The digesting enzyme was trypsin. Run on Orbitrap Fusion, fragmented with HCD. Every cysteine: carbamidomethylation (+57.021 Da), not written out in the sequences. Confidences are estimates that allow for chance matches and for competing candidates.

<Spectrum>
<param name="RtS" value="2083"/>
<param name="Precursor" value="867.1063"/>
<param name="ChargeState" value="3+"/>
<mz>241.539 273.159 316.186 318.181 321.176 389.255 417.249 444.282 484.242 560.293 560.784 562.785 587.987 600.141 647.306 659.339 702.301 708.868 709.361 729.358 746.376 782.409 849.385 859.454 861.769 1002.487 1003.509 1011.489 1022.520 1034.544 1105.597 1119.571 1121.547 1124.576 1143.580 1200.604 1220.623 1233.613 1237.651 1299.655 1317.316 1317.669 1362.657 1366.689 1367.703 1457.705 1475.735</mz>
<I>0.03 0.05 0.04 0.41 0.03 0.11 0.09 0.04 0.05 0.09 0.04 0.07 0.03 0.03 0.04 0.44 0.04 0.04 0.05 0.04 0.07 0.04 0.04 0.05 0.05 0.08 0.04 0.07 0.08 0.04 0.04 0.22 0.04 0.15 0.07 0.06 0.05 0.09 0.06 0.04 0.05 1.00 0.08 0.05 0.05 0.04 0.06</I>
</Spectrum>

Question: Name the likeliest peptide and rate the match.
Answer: VTNPDRQEAILENPYIVYYSSK
Est. probability: 99%

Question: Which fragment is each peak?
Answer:
mz,ion
321.176,y3
484.242,y4
560.293,y9^2
562.785,b10^2
647.306,y5
729.358,y6-17
746.376,y6
859.454,y7
1011.489,b9
1022.520,y8
1119.571,y9
1124.576,b10
1220.623,b11-17
1233.613,y10
1237.651,b11
1362.657,y11
1366.689,b12
1367.703,b12 isotope
1457.705,y12-18
1475.735,y12

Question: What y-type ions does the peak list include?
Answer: y3, y4, y5, y6, y7, y8, y9, y10, y11 and y12.

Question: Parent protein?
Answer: Chaperonin GroEL (groEL2, A0A0D8FX83), residues 203 to 224.

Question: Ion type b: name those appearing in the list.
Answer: b9, b10, b11 and b12.